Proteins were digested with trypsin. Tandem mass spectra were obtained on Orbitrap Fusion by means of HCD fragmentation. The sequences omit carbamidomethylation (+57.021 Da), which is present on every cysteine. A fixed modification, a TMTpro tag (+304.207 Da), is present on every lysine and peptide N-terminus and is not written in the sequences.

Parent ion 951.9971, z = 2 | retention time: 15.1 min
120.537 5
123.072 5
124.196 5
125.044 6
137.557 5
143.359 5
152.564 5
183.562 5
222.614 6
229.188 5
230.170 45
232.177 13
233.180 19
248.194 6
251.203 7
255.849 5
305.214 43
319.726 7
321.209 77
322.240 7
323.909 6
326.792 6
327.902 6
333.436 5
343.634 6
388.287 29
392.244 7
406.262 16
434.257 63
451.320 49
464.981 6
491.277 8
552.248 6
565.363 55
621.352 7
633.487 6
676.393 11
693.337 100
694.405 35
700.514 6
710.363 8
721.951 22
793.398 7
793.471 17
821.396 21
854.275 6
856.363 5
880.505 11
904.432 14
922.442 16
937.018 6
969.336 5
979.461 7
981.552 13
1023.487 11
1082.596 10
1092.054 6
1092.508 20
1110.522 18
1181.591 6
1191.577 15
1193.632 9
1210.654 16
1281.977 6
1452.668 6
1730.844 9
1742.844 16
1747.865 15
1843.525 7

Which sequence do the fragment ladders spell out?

The precursor has m/z 951.9971 and charge 2+, which gives a neutral mass of 1901.980 Da.

The y series is read from the C-terminus and starts from water plus a proton (19.018):
y1 451.320: +432.302 = K(+304.21)
y2 565.363: +114.043 = N
y3 694.405: +129.042 = E
y4 793.471: +99.066 = V
y5 880.505: +87.034 = S
y6 981.552: +101.047 = T
y7 1082.596: +101.044 = T
y8 1210.654: +128.058 = Q
The last y ion falls 692.33 short of MH+, which corresponds to a gap (residues unknown)

Take a proton (1.007) as the start and read the b series from the N-terminus:
b1 434.257: +433.250 = E with the terminal +304.21
b2 491.277: +57.020 = G
b4 693.337: +202.060 = a gap consistent with A + M, or D + S
b5 821.396: +128.059 = Q
b6 922.442: +101.046 = T
b7 1023.487: +101.045 = T
b8 1110.522: +87.035 = S
b? 1452.668: +342.146 = a gap (residues unknown)
Delta mass, final b ion to full peptide (MH+ minus water): 432.31 = K(+304.21)

That gives EG<gap 202.060>QTTSVENK; these steps do not settle the rest.

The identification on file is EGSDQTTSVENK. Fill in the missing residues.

202.060: SD, 202.059 by calculation
The peptide's calculated mass is 1901.983 Da.

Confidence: 0.99
Assigned peaks: b4 693.337, b1 434.257, y2 565.363, y1 451.320, whole tag 305.214, y3 694.405, b5 821.396, b8-18 1092.508, b8 1110.522, y4 793.471, b6 922.442, y8 1210.654, a1 406.262, b9-18 1191.577, b6-18 904.432, y6 981.552, y5 880.505, b7 1023.487, y3-18 676.393, y7 1082.596, y8-17 1193.632, b2 491.277, a5 793.398, b11 1452.668